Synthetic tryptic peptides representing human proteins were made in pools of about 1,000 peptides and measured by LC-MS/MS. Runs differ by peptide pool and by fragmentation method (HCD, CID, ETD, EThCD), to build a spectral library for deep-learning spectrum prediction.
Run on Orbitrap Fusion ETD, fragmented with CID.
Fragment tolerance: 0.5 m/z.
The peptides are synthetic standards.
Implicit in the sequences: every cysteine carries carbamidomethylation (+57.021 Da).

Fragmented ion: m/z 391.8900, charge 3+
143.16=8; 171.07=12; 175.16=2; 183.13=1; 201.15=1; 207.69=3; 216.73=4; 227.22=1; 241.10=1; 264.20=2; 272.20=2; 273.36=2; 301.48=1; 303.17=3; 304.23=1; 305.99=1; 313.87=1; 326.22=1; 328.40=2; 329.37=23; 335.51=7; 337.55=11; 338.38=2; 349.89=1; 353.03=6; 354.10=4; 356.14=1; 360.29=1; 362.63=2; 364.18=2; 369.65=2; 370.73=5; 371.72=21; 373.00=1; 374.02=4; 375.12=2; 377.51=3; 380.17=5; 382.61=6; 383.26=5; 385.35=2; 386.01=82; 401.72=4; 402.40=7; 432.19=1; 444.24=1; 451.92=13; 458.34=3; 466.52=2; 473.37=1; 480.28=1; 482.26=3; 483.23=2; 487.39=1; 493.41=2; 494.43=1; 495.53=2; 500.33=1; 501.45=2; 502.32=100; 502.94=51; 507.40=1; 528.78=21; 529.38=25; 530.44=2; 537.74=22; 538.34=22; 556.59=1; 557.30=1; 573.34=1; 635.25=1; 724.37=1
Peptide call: VATVELEEKR
Probability correct: 99%
Other candidates: nothing close
PTMs: none
Molecular formula: C50H88N14O18
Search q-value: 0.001
Termini: one end was not made by the enzyme
Peak identities: [(502.32, "y8 2+"), (386.01, "prec-H2O 3+"), (537.74, "y9 2+"), (371.72, "b7 2+"), (528.78, "y9-H2O 2+"), (451.92, "y7 2+"), (171.07, "b2"), (337.55, "y5 2+"), (143.16, "a2"), (402.40, "y6 2+"), (216.73, "y3 2+"), (303.17, "y2"), (482.26, "b5-H2O"), (272.20, "b3")]